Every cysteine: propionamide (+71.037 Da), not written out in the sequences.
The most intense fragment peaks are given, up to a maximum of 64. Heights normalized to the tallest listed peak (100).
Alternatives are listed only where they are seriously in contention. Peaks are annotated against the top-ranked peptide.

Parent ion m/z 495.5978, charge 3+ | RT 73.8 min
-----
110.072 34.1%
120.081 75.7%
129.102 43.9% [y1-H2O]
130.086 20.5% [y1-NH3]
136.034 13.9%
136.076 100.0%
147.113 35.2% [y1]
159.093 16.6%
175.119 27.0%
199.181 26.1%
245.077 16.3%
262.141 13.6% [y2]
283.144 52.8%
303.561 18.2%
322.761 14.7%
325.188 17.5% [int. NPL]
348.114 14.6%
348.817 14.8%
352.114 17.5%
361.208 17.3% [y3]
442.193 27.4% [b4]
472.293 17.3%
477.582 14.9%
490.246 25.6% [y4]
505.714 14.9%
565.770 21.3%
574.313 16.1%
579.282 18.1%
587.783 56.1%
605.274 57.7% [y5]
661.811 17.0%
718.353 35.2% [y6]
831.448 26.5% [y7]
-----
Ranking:
1) TENPLVLIDEVDK: almost certain, 99%
Mods: none; Chemical formula: C65H109N15O24; Monoisotopic mass: 1483.7770 Da; Precursor mass error: -3.6 ppm; Neutral mass: 1483.772 Da; Stretches of unproven order: T1-P4, L5-V6

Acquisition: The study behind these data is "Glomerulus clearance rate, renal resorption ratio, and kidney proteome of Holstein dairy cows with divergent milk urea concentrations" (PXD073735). Biological source: Bos taurus. Sample conditions: strain: German Holstein; material: kidney cortex and medulla; medium: total mixed ration, 15% crude protein. Enzyme used for proteolysis: trypsin. The instrument was Q Exactive HF.